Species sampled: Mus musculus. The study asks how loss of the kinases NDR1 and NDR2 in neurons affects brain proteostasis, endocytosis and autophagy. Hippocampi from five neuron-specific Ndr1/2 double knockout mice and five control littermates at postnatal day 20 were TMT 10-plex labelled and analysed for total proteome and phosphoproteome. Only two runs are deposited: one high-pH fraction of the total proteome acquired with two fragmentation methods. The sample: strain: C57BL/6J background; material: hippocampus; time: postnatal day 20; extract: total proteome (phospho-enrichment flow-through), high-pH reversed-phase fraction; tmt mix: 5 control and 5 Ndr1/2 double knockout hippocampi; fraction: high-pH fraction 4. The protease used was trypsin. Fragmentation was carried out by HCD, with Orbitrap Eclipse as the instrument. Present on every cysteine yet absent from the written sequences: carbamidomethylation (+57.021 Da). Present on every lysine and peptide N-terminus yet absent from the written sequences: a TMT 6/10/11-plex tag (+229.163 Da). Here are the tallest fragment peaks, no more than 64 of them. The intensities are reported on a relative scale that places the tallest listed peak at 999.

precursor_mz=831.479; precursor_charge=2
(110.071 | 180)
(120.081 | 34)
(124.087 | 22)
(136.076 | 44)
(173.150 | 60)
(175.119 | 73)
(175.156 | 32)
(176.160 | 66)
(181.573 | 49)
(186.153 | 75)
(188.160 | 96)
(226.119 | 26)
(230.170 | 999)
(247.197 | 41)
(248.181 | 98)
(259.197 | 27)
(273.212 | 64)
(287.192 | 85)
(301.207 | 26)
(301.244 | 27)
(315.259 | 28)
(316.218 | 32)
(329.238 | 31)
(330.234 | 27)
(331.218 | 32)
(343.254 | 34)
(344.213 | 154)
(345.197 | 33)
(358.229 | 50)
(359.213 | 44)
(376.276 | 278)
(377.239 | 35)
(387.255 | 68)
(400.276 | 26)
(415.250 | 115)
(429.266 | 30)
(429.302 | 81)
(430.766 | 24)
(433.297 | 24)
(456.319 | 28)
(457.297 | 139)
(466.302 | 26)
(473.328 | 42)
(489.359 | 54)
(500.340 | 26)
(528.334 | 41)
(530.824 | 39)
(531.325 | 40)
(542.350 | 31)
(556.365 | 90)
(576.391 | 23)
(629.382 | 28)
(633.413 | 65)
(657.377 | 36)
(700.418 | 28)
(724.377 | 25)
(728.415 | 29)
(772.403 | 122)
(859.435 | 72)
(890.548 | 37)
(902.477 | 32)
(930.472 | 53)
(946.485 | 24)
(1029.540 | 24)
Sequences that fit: {"GQLEDSAVGSLK": "confident"}
PTMs: only the fixed ones
Calculated mass: 1660.9401 Da
Matched intensity: 49%
Species: Mus musculus
Neutral mass: 1660.943 Da
Residues the ladder does not order: none
Fragment ions: 230.170 = tag ion | 259.197 = a1 | 287.192 = b1 | 376.276 = y1 | 387.255 = a2 | 415.250 = b2 | 489.359 = y2 | 500.340 = a3 | 528.334 = b3 | 576.391 = y3 | 629.382 = a4 | 633.413 = y4 | 657.377 = b4 | 772.403 = b5 | 859.435 = b6 | 890.548 = y7 | 902.477 = a7 | 930.472 = b7 | 1029.540 = b8